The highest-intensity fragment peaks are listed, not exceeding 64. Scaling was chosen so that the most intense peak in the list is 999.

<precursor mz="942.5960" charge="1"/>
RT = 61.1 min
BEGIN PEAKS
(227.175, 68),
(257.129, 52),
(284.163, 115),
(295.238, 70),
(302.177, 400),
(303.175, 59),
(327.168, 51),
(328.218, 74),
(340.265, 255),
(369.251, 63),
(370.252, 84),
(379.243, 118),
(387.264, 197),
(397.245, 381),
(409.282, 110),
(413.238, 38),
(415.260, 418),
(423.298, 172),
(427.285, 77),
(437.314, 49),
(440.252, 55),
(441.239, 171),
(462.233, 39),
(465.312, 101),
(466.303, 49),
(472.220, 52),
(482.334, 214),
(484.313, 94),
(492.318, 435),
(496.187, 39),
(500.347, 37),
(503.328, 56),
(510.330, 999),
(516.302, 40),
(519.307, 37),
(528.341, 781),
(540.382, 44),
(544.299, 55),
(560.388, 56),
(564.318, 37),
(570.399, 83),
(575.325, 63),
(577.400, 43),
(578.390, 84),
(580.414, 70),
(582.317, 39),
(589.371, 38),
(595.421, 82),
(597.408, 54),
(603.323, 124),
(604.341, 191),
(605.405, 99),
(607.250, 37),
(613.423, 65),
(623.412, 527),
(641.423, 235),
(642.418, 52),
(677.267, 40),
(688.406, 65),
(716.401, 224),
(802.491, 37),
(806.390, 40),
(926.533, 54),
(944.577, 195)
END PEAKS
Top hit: ILISTLPSV
Confidence: almost certain
PTMs: none; Elemental formula: C44H79N9O13; Monoisotopic mass: 941.5797 Da; Error: +9.5 ppm; Intensity explained: 57%; Protein match: Nesprin-2 (SYNE2, Q8WXH0); Measured neutral mass: 941.589 Da; Order not shown by the fragments: P7-V9
Ion assignments:
BEGIN PEAKS
(227.175, 68) <b2>,
(257.129, 52) <?>,
(284.163, 115) <y3-H2O>,
(295.238, 70) <?>,
(302.177, 400) <y3>,
(303.175, 59) <y3 isotope>,
(327.168, 51) <?>,
(328.218, 74) <?>,
(340.265, 255) <b3>,
(369.251, 63) <?>,
(370.252, 84) <?>,
(379.243, 118) <?>,
(387.264, 197) <?>,
(397.245, 381) <y4-H2O>,
(409.282, 110) <b4-H2O>,
(413.238, 38) <?>,
(415.260, 418) <y4>,
(423.298, 172) <?>,
(427.285, 77) <b4>,
(437.314, 49) <?>,
(440.252, 55) <?>,
(441.239, 171) <?>,
(462.233, 39) <?>,
(465.312, 101) <?>,
(466.303, 49) <?>,
(472.220, 52) <?>,
(482.334, 214) <?>,
(484.313, 94) <?>,
(492.318, 435) <?>,
(496.187, 39) <?>,
(500.347, 37) <a5>,
(503.328, 56) <?>,
(510.330, 999) <b5-H2O>,
(516.302, 40) <y5>,
(519.307, 37) <?>,
(528.341, 781) <b5>,
(540.382, 44) <?>,
(544.299, 55) <?>,
(560.388, 56) <?>,
(564.318, 37) <?>,
(570.399, 83) <?>,
(575.325, 63) <?>,
(577.400, 43) <?>,
(578.390, 84) <?>,
(580.414, 70) <?>,
(582.317, 39) <?>,
(589.371, 38) <?>,
(595.421, 82) <?>,
(597.408, 54) <?>,
(603.323, 124) <y6>,
(604.341, 191) <?>,
(605.405, 99) <?>,
(607.250, 37) <?>,
(613.423, 65) <a6>,
(623.412, 527) <b6-H2O>,
(641.423, 235) <b6>,
(642.418, 52) <b6 isotope>,
(677.267, 40) <?>,
(688.406, 65) <?>,
(716.401, 224) <y7>,
(802.491, 37) <?>,
(806.390, 40) <?>,
(926.533, 54) <?>,
(944.577, 195) <?>
END PEAKS

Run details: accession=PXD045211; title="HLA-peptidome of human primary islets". The sample comes from Homo sapiens. Experimental condition: material: pancreatic islets; clinical group: non-diabetic donor; treatment: none (untreated); extract: HLA class I-bound peptides (W6/32 immunoprecipitation). Which protease was used? None; the peptides were measured undigested. Mass spectrometer: timsTOF SCP.